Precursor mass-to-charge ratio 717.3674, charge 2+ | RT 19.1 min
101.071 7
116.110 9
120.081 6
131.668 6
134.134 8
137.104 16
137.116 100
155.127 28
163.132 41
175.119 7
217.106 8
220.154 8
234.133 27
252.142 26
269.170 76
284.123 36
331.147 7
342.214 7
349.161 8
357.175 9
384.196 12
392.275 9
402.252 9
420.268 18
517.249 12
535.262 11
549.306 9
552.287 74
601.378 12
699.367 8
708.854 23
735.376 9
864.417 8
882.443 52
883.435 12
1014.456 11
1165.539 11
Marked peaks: Q immonium (101.071), y1-H2O (137.116), y1 (155.127), b2-NH3 (234.133), y2-NH3 (252.142), y2 (269.170), internal GPE (284.123), y5-NH3 (535.262), y5 (552.287), prec-NH3^2+ (708.854), b8 (882.443)
Peptide call: K[Label:13C(6)15N(2)]NTATQETGPENK[Label:13C(6)15N(2)] - 0.40
Neutral mass: 1432.720 Da

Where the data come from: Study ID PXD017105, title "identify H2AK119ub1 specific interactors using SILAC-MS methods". The sample was obtained from Homo sapiens. The sample: strain: HEK293T; material: nuclear extract pull-down; extract: mononucleosome pull-down, in-gel digest; bait: H2AK119ub1 mononucleosome and unmodified H2A mononucleosome mixed. Digestion: trypsin. Spectra were recorded on Q Exactive using HCD fragmentation.